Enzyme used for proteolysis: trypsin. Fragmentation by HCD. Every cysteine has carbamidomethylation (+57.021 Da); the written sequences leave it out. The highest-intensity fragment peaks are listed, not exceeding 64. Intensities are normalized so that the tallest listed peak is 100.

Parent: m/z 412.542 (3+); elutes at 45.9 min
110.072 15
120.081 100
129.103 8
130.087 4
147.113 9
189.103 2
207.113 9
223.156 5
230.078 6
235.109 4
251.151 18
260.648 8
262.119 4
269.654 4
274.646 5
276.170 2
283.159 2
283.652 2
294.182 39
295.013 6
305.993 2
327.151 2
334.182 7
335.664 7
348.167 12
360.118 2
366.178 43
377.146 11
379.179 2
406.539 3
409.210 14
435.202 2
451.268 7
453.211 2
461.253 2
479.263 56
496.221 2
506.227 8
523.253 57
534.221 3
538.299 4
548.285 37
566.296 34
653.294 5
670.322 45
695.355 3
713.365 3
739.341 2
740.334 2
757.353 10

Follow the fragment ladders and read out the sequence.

The neutral mass of the precursor (m/z 412.542, 3+) is 1234.604 Da.

y series from the C-terminal end, starting value H2O + H+ (19.018):
y1 147.113: +128.095 = K
y2 294.182: +147.069 = F
y3 409.210: +115.028 = D
y4 523.253: +114.043 = N
y5 670.322: +147.069 = F
y6 757.353: +87.031 = S
Difference between MH+ and the last y ion: 478.26 = a gap of unknown composition

The b series goes from the N-terminus, and its starting value is a proton (1.007):
b2 251.151: +250.144 = a gap (could be H + L/I, in either order)
b3 366.178: +115.027 = D
b4 479.263: +113.085 = L/I
b5 566.296: +87.033 = S
b6 713.365: +147.069 = F

Combined: <250.144>DLSFNDFK. These steps give only the mass of each gap. Any L could be I.

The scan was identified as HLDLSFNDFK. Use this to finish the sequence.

Gap 250.144 -> HL (250.143)
Whole peptide: calculated 1234.598 Da, measured 1234.604.

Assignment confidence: near certain, 99%
Ions assigned: {"110.072": "immonium H", "120.081": "immonium F", "129.103": "y1-H2O", "130.087": "y1-NH3", "147.113": "y1", "207.113": "int SF-CO", "223.156": "a2", "230.078": "int ND", "235.109": "int SF", "251.151": "b2", "262.119": "int FN", "274.646": "b5-H2O++", "276.170": "y2-H2O", "283.652": "b5++", "294.182": "y2", "327.151": "y5-NH3++", "335.664": "y5++", "348.167": "b3-H2O", "366.178": "b3", "377.146": "int FND", "379.179": "y6++", "406.539": "prec-H2O+++", "409.210": "y3", "451.268": "a4", "461.253": "b4-H2O", "479.263": "b4", "506.227": "y4-NH3", "523.253": "y4", "538.299": "a5", "548.285": "b5-H2O", "566.296": "b5", "653.294": "y5-NH3", "670.322": "y5", "695.355": "b6-H2O", "713.365": "b6", "739.341": "y6-H2O", "740.334": "y6-NH3", "757.353": "y6"}